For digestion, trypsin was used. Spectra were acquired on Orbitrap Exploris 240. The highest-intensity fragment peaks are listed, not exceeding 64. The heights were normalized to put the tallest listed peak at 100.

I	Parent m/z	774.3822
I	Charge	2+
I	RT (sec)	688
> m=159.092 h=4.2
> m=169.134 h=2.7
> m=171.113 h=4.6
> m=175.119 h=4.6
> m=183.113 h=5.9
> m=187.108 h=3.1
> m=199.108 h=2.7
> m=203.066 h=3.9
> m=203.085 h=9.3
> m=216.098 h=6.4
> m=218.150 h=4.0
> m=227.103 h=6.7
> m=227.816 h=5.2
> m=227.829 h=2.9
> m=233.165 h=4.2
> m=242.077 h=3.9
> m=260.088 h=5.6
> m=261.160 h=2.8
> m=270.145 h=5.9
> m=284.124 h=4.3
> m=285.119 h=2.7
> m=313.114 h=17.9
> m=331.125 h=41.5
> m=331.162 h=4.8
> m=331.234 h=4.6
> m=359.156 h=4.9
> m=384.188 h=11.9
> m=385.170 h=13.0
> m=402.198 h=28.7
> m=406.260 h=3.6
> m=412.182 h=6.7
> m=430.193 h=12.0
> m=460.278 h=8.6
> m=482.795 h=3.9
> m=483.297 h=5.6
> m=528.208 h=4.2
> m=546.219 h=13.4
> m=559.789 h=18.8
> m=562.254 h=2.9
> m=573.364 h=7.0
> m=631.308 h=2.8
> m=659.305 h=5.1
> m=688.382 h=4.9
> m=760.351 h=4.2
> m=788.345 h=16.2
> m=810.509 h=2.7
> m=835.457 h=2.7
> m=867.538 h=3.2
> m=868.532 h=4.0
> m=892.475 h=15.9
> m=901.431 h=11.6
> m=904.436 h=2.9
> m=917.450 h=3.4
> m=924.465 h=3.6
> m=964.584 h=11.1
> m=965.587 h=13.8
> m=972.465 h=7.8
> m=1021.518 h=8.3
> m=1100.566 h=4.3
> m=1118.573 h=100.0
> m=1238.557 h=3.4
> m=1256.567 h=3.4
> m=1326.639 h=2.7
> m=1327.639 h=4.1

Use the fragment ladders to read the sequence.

Given a precursor m/z of 774.3822 and a charge of 2+, the neutral mass equals 1546.750 Da.

y series from the C-terminal end, starting value H2O + H+ (19.018):
y2 218.150: +199.132 = perhaps A + K (order unknown)
y3 331.234: +113.084 = L/I
y4 460.278: +129.044 = E
y5 573.364: +113.086 = L/I
y6 688.382: +115.018 = D
y7 835.457: +147.075 = F
y8 892.475: +57.018 = G
y9 1021.518: +129.043 = E
y10 1118.573: +97.055 = P
From the last y ion to the intact peptide (MH+): 429.18 = an unassigned stretch

The b series is read from the N-terminus and starts from a proton (1.007):
b? 216.098: +215.091 = perhaps N + T, or Q + S (order unknown)
b? 331.125: +115.027 = D
b? 430.193: +99.068 = V

That gives [215.091 Da]DVPEGFDLEL[199.132 Da]; these steps do not settle the rest. L = Leu or Ile.

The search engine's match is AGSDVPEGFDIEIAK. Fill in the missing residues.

215.091: AGS, 215.091 by calculation
199.132: AK, 199.132 by calculation
Whole peptide: calculated 1546.752 Da, measured 1546.750.

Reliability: very strong
Fragment matches: 1118.573 y10 | 331.125 b4 | 402.198 a5 | 559.789 y10(2+) | 313.114 b4-H2O | 892.475 y8 | 546.219 internal-PEGFD | 430.193 b5 | 460.278 y4 | 1021.518 y9 | 573.364 y5 | 227.103 internal-PE | 412.182 b5-H2O | 216.098 b3 | 260.088 internal-GSD | 659.305 internal-PEGFDI | 688.382 y6 | 359.156 internal-GSDV | 331.234 y3 | 1100.566 y10-H2O | 284.124 internal-PEG | 218.150 y2 | 203.066 internal-SD | 242.077 internal-GSD-H2O | 199.108 internal-PE-CO | 835.457 y7